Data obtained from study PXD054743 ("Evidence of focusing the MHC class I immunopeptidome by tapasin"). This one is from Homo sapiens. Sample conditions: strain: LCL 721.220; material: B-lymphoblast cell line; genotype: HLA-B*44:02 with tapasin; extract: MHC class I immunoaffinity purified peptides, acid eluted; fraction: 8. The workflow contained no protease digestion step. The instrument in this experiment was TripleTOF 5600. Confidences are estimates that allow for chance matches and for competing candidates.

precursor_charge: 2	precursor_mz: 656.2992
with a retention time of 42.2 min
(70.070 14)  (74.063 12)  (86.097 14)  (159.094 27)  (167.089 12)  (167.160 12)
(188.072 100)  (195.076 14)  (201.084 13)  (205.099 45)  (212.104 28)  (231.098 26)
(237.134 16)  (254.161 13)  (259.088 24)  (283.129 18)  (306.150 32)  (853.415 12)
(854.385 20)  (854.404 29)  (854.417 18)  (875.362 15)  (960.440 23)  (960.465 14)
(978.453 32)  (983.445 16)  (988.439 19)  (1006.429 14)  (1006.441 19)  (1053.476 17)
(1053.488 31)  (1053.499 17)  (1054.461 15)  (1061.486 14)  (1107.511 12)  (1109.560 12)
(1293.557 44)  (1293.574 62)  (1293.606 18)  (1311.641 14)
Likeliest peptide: EEYEREGITW, very likely
Mods: none
Molecular formula: C58H82N14O21
Mass error: +4.5 ppm
Intensity explained: 31%
Backbone bonds with an ion: 3 of 9
Protein: Unconventional myosin-Ig (MYO1G, B0I1T2)
Precursor neutral mass: 1310.584 Da
Order not fixed by the main ion series: Y3-I8
Peak identities: Imm-L/I at 86.097, Imm-W at 159.094, y1 at 205.099, a2 at 231.098, b2 at 259.088, y2 at 306.150, b7-18 at 875.362, a8 at 978.453, b8-18 at 988.439, b8 at 1006.441, y8 at 1053.499, b9 at 1107.511